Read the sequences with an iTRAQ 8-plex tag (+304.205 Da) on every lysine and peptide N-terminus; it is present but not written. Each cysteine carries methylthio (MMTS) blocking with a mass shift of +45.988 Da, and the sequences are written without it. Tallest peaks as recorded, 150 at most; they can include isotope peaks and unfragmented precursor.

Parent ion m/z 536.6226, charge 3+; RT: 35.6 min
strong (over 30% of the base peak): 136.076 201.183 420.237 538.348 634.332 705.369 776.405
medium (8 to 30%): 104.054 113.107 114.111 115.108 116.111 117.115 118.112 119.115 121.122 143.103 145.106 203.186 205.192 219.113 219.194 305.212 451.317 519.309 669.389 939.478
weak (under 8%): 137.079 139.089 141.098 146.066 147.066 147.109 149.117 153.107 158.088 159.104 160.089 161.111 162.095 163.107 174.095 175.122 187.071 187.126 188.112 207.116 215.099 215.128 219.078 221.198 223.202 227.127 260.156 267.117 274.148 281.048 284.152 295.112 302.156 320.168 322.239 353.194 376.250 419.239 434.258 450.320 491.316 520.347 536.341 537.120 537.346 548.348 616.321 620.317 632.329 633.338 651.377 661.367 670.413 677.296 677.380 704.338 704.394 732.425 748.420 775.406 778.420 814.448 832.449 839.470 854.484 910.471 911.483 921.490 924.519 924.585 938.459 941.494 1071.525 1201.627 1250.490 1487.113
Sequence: DVDAAYMSK
Posterior probability: 99%
Close rivals: none close
Modifications: only the fixed ones
Chemical formula: C56[13C]14H114N16[15N]2O22S
Monoisotopic mass: 1606.8486 Da
Precursor error: -1.6 ppm
Cleavages seen: 8 of 8
From protein: Keratin, type II cytoskeletal 7 (KRT7, P08729)
Position in protein: 200-208
Organism: Homo sapiens
Observed mass: 1606.846 Da
Fragment annotation: 136.076 = imm Y, 634.332 = b3, 538.348 = y2, 776.405 = b5, 705.369 = b4, 420.237 = b1, 451.317 = y1, 669.389 = y3, 121.122 = tag reporter, 114.111 = tag reporter, 117.115 = tag reporter, 116.111 = tag reporter, 119.115 = tag reporter, 113.107 = tag reporter, 104.054 = imm M, 519.309 = b2, 115.108 = tag reporter, 305.212 = intact tag, 118.112 = tag reporter, 267.117 = int(YM-CO), 651.377 = y3-H2O, 832.449 = y4, 616.321 = b3-H2O, 491.316 = a2, 219.078 = int(MS), 187.071 = int(DA), 137.079 = imm Y M+1, 814.448 = y4-H2O, 295.112 = int(YM)

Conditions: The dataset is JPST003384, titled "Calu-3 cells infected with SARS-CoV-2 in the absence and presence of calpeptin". organism=Homo sapiens. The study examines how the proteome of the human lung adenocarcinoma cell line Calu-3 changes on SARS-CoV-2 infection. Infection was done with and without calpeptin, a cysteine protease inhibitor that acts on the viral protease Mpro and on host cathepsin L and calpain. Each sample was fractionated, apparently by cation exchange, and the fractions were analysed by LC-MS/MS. The sample: strain: Calu-3; material: cells. The proteins were cleaved with trypsin. Instrument for these spectra: TripleTOF 5600.